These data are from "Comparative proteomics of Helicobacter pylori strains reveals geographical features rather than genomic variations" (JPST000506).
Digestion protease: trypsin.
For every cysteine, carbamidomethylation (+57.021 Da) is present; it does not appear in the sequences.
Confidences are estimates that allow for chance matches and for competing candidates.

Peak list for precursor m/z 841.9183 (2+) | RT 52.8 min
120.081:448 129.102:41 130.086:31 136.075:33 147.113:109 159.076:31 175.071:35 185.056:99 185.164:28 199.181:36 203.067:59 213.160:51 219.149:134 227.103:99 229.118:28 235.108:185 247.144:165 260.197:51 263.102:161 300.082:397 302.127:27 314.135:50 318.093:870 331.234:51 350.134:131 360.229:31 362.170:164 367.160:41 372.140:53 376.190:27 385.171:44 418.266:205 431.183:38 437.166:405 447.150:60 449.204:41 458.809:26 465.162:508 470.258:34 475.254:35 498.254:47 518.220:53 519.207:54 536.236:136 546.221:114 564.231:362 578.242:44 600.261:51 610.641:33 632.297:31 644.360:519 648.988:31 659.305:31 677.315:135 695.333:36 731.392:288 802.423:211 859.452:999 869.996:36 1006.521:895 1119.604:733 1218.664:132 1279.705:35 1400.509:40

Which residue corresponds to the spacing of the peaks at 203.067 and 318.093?
The difference is 115.026, which corresponds to aspartate (D), residue mass 115.027.

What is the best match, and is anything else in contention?
#1 DSDFVLFGASPESALK (prob. 99%)

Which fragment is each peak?
120.081 [F immonium], 129.102 [y1-H2O], 130.086 [y1-NH3], 147.113 [y1], 159.076 [internal-AS], 175.071 [a2], 185.056 [b2-H2O], 185.164 [internal-VL-CO], 203.067 [b2], 213.160 [internal-VL], 219.149 [internal-FV-CO], 227.103 [internal-PE], 235.108 [internal-DF-CO], 247.144 [internal-FV], 260.197 [y2], 263.102 [internal-DF], 300.082 [b3-H2O], 314.135 [internal-SPE], 318.093 [b3], 331.234 [y3], 350.134 [internal-SDF], 360.229 [internal-FVL], 362.170 [internal-DFV], 385.171 [internal-ASPE], 418.266 [y4], 437.166 [a4], 447.150 [b4-H2O], 449.204 [internal-SDFV], 465.162 [b4], 475.254 [internal-DFVL], 498.254 [internal-PESAL], 536.236 [a5], 546.221 [b5-H2O], 564.231 [b5], 644.360 [y6], 659.305 [b6-H2O], 677.315 [b6], 731.392 [y7], 802.423 [y8], 859.452 [y9], 1006.521 [y10], 1119.604 [y11], 1218.664 [y12]

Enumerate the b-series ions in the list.
b2, b3, b4, b5 and b6.

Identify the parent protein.
Anthranilate synthase component 1 (B0X64_03990, A0A4Y4XKW8, Helicobacter pylori), residues 285 to 300; the same sequence is also encoded elsewhere (other genes: 1).